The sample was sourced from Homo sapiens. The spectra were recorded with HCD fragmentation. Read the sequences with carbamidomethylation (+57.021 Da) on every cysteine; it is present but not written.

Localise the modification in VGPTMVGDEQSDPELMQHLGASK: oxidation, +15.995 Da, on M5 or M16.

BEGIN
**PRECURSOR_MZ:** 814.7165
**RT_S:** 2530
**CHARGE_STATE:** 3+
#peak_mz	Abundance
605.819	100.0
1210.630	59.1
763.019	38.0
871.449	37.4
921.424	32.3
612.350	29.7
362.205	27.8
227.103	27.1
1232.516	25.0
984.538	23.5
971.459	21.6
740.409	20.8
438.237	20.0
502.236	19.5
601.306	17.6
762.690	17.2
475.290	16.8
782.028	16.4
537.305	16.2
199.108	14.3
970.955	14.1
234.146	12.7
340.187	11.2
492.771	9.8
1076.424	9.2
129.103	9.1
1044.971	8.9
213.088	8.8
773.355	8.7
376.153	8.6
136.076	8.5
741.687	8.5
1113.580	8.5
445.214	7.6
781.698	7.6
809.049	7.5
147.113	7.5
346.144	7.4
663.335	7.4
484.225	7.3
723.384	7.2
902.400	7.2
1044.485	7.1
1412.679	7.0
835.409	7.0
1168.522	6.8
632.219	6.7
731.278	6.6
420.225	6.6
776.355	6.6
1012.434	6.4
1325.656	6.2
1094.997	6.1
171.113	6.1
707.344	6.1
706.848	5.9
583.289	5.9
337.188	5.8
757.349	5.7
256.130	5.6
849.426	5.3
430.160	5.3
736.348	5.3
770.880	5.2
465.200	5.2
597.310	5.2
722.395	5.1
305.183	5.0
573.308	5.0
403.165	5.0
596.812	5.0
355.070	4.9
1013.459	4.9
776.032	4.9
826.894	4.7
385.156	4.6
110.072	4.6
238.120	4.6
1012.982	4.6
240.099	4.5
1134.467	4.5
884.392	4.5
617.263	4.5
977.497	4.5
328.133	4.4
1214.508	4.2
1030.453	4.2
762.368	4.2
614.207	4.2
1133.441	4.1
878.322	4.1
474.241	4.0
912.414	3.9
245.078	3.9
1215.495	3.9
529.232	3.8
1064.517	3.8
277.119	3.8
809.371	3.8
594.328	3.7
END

It is on M5, making the peptide VGPTM[Oxidation]VGDEQSDPELMQHLGASK. What is seen for y11(2+) at 605.819, y8 at 871.449 and y11 at 1210.630 fits M5 and does not fit M16.

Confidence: 99%
Peaks accounted for: y1 +K at 147.113, y2 +S at 234.146, y3 +A at 305.183, y4 +G at 362.205, y5 +L at 475.290, y6 +H at 612.350, y7 +Q at 740.409, y8 +M at 871.449, y9 +L at 984.538, y9(2+) at 492.771, y10 +E at 1113.580, y11 +P at 1210.630, y11(2+) at 605.819, y12 +D at 1325.656, y12(2+) at 663.335, y13 +S at 1412.679, y13(2+) at 706.848, y14(2+) +Q at 770.880, y17(2+) +GDE at 921.424, y18(2+) +V at 970.955, y19(2+) +M[Oxidation] at 1044.485, y20(2+) +T at 1094.997, y21(3+) +P at 762.690, y22(3+) +G at 781.698, b5 at 502.236, b6 +V at 601.306, b8 +GD at 773.355, b9 +E at 902.400, b10 +Q at 1030.453, b12 +SD at 1232.516, y7-H2O at 722.395, y7-NH3 at 723.384, y11-H2O(2+) at 596.812, y11-NH3(2+) at 597.310, y14-NH3(2+) at 762.368, y15-NH3(2+) at 826.894, y17-H2O(2+) at 912.414, b4-H2O at 337.188, b5-CH4SO at 438.237, b5-H2O at 484.225, b6-CH4SO at 537.305, b6-H2O at 583.289, b7-CH4SO at 594.328, b9-H2O at 884.392, b12-CH4SO at 1168.522, b12-H2O at 1214.508, b12-NH3 at 1215.495, a2 at 129.103, a5 at 474.241, a6 at 573.308, prec-NH3(3+) at 809.049, int(LG) at 171.113, int(PT) at 199.108, int(DP) at 213.088, int(PE) at 227.103, int(GPT-H2O) at 238.120, int(DE) at 245.078, int(GPT) at 256.130, int(PTM[Oxidation]-H2O) at 328.133, int(PEL) at 340.187, int(PTM[Oxidation]) at 346.144, int(GPTM[Oxidation]) at 403.165, int(GDEQ) at 430.160, int(PTM[Oxidation]V) at 445.214, int(PTM[Oxidation]VGD) at 617.263, int(PELMQH) at 736.348, imm H at 110.072, y13(2+) isotope at 707.344, y21(3+) isotope at 763.019, y22(3+) isotope at 782.028, y18(2+) isotope at 971.459